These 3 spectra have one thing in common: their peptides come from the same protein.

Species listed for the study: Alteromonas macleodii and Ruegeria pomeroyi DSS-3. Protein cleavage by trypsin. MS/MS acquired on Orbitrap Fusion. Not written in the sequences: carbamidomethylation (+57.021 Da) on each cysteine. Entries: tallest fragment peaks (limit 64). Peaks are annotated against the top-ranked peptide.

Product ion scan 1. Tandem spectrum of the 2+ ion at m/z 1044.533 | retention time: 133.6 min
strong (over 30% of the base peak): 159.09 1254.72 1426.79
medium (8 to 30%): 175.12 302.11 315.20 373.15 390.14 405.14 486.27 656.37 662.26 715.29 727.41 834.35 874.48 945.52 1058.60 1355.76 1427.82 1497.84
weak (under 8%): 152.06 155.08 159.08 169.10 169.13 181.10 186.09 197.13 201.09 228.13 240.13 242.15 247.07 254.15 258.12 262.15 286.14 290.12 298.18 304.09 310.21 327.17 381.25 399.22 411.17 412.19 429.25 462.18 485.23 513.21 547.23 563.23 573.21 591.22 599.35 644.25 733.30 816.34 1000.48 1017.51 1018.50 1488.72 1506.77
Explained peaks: 159.08: b2 | 159.09: imm(W) | 169.10: int. PA | 169.13: int. PV-CO | 197.13: int. PV | 228.13: int. GIG | 242.15: int. AGI | 247.07: int. MD | 258.12: int. WA | 290.12: b3 | 298.18: y3-NH3 | 302.11: int. DW | 304.09: int. GMD | 310.21: int. PVL | 315.20: y3 | 373.15: int. DWA | 381.25: int. PVLA | 405.14: b4 | 429.25: y4 | 486.27: y5 | 563.23: a5 | 573.21: b5-H2O | 591.22: b5 | 599.35: y6 | 644.25: b6-H2O | 656.37: y7 | 662.26: b6 | 715.29: b7-H2O | 727.41: y8 | 733.30: b7 | 816.34: b8-H2O | 834.35: b8 | 874.48: y9 | 945.52: y10 | 1058.60: y11 | 1254.72: y13 | 1355.76: y14 | 1426.79: y15 | 1497.84: y16
Suggested sequence: TGMDWAATPVLAFAGIGNPAK
Assignment confidence: 99%
Close rivals: none close

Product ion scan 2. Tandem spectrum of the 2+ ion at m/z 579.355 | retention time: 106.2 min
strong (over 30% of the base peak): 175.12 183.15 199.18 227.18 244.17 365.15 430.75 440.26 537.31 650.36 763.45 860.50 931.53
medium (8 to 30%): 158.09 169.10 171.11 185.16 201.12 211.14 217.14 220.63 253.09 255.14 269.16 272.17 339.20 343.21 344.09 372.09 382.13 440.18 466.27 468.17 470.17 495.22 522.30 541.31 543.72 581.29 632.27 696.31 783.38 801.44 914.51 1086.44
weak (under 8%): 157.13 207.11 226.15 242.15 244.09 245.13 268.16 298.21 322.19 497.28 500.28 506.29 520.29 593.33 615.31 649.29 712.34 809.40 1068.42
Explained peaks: 158.09: y1-NH3 | 169.10: int. AP | 171.11: int. LG | 175.12: y1 | 183.15: int. PL-CO | 199.18: a2 | 211.14: int. PL | 227.18: b2 | 242.15: int. LGA | 268.16: int. PLG | 298.21: b3 | 339.20: int. APLG | 430.75: y8 2+ | 466.27: y9 2+ | 522.30: y4 | 593.33: y5 | 650.36: y6 | 763.45: y7 | 860.50: y8 | 914.51: y9-NH3 | 931.53: y9
Suggested sequence: LLAPLGALYAR
Assignment confidence: 99%
Close rivals: none close

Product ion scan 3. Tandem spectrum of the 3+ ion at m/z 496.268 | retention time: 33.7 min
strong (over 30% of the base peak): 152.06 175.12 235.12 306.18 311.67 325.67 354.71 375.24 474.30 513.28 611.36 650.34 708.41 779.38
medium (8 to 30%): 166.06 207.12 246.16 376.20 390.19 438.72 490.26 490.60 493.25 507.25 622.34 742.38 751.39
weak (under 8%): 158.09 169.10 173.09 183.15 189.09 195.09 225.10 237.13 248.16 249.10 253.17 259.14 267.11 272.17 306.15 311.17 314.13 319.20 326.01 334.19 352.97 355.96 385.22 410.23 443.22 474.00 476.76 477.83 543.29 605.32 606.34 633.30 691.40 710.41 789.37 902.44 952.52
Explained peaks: 158.09: y1-NH3 | 175.12: y1 | 195.09: int. GH | 207.12: int. PH-CO | 235.12: int. PH | 237.13: int. HV | 249.10: int. HE-H2O | 253.17: b2-NH3 | 259.14: y2-NH3 | 267.11: int. HE | 306.18: y5 2+ | 325.67: b6 2+ | 334.19: int. PHV | 354.71: y6 2+ | 375.24: y3 | 385.22: b3 | 390.19: b7 2+ | 410.23: y7-H2O 2+ | 438.72: b8 2+ | 474.30: y4 | 490.26: parent-H2O 3+ | 490.60: parent-H2O 3+ 13C | 507.25: b9 2+ | 513.28: b5 | 611.36: y5 | 622.34: a6 | 650.34: b6 | 708.41: y6 | 751.39: a7 | 779.38: b7
Suggested sequence: LRDAGHEPHVVTR
Assignment confidence: 99%
Close rivals: none close

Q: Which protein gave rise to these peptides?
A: Tetraacyldisaccharide 4'-kinase (lpxK, Q5LMW7, Ruegeria pomeroyi).

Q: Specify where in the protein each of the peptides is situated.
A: LLAPLGALYAR (20-30), LRDAGHEPHVVTR (72-84), TGMDWAATPVLAFAGIGNPAK (225-245).

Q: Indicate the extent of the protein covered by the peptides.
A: Coverage 14% (45/333 residues).